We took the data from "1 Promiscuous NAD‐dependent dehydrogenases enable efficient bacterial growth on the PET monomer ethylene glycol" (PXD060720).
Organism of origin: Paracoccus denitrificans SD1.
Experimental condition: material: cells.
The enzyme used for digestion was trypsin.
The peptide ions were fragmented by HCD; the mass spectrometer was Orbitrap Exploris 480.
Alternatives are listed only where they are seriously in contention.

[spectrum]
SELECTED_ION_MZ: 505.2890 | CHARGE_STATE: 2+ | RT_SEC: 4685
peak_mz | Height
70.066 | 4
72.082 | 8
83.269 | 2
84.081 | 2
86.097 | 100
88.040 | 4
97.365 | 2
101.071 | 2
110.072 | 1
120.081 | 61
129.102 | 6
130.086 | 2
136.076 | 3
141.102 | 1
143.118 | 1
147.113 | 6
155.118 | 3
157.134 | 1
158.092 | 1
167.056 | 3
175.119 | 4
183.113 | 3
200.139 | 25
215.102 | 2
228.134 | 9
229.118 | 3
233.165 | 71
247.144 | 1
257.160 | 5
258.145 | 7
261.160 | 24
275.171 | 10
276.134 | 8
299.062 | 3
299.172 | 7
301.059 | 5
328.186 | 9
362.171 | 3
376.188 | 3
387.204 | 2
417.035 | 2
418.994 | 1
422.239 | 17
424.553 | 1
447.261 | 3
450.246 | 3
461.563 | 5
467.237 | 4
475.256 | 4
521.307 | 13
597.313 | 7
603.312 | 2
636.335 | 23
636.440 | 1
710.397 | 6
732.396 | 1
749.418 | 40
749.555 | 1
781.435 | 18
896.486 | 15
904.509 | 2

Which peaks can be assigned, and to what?
imm(V) at 72.082; imm(K-NH3) at 84.081; imm(L/I) at 86.097; imm(D) at 88.040; imm(Q) at 101.071; imm(F) at 120.081; y1-H2O at 129.102; y1-NH3 at 130.086; y1 at 147.113; int(DV) at 215.102; int(ID) at 229.118; a2 at 233.165; int(VF) at 247.144; y2-H2O at 257.160; y2-NH3 at 258.145; b2 at 261.160; y2 at 275.171; int(FQ) at 276.134; int(IDV) at 328.186; int(DVF) at 362.171; int(FID) at 376.188; y3 at 422.239; int(FIDV) at 475.256; y4 at 521.307; y5 at 636.335; y6-NH3 at 732.396; y6 at 749.418; y7 at 896.486

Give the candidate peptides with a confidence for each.
LFIDVFQK
Conf.: firm, 99%
Could also be: none